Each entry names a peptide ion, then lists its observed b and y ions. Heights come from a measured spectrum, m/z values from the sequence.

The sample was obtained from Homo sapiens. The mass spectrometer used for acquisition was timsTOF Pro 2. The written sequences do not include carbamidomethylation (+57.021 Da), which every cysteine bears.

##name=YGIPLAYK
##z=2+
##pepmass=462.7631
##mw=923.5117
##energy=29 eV
- 334.176   18% <b3>
- 381.213   16% <y3>
- 494.297   12% <y4>
- 591.350   100% <y5>
- 615.350   23% <b6>
- 704.434   19% <y6>
- 761.456   13% <y7>
- 778.413   13% <b7>

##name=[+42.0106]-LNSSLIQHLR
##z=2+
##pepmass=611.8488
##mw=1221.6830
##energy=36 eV
- 288.203   44% <y2>
- 357.177   39% <b3>
- 425.262   39% <y3>
- 444.209   30% <b4>
- 557.293   41% <b5>
- 779.489   100% <y6>
- 798.436   51% <b7>
- 935.495   29% <b8>

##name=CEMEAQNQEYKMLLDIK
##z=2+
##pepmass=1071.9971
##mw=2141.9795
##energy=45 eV
- 260.197   71% <y2>
- 375.224   61% <y3>
- 488.308   41% <y4>
- 601.392   100% <y5>
- 1394.735   52% <y11>

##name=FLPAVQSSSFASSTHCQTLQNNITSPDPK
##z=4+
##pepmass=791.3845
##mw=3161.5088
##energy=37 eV
- 261.160   82% <b2>
- 429.250   55% <b4>
- 456.245   63% <y4>
- 528.318   69% <b5>
- 543.277   95% <y5>
- 644.325   89% <y6>
- 743.409   31% <b7>
- 757.409   95% <y7>
- 830.441   40% <b8>
- 871.452   50% <y8>
- 918.423   58% <b17 2+>
- 970.960   23% <y17 2+>
- 985.495   76% <y9>
- 1014.476   70% <y18 2+>
- 1049.995   26% <y19 2+>
- 1146.539   71% <b21 2+>
- 1167.045   85% <y21 2+>
- 1210.561   100% <y22 2+>
- 1254.077   43% <y23 2+>

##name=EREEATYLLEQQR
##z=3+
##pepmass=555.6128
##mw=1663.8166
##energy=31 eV
- 286.151   38% <b2>
- 337.185   44% <y5 2+>
- 393.727   40% <y6 2+>
- 415.194   31% <b3>
- 431.236   60% <y3>
- 544.236   43% <b4>
- 560.279   100% <y4>
- 615.273   26% <b5>
- 673.363   54% <y5>
- 716.321   41% <b6>
- 786.447   40% <y6>
- 879.384   45% <b7>
- 949.510   28% <y7>
- 992.468   21% <b8>
- 1105.552   12% <b9>

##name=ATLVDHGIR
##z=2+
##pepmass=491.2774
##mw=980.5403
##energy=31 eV
- 286.176   24% <b3>
- 288.203   12% <y2>
- 345.224   38% <y3>
- 482.283   55% <y4>
- 597.310   91% <y5>
- 696.379   100% <y6>
- 809.463   16% <y7>
- 910.510   6% <y8>

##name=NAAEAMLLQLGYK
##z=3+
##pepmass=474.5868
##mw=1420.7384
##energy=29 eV
- 361.216   63% <y6 2+>
- 386.167   53% <b4>
- 457.204   62% <b5>
- 480.282   70% <y4>
- 588.245   91% <b6>
- 608.340   82% <y5>
- 701.329   30% <b7>
- 721.424   100% <y6>
- 834.508   9% <y7>
- 965.549   91% <y8>

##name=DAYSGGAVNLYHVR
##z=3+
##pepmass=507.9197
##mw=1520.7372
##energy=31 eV
- 274.187   73% <y2>
- 411.246   58% <y3>
- 450.756   79% <y7 2+>
- 514.785   80% <y9 2+>
- 543.296   48% <y10 2+>
- 574.310   100% <y4>
- 586.812   72% <y11 2+>
- 687.394   60% <y5>
- 801.437   81% <y6>
- 900.505   42% <y7>
- 971.542   26% <y8>
- 1085.585   27% <y10>
- 1172.617   33% <y11>

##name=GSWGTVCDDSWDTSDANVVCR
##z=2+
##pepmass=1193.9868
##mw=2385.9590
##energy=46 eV
- 335.150   75% <y2>
- 434.218   74% <y3>
- 489.209   100% <b5>
- 588.278   90% <b6>
- 647.329   34% <y5>
- 718.366   75% <y6>
- 748.308   81% <b7>
- 863.335   50% <b8>
- 920.425   62% <y8>
- 978.362   70% <b9>
- 1021.473   60% <y9>
- 1065.394   44% <b10>
- 1136.500   61% <y10>
- 1322.579   65% <y11>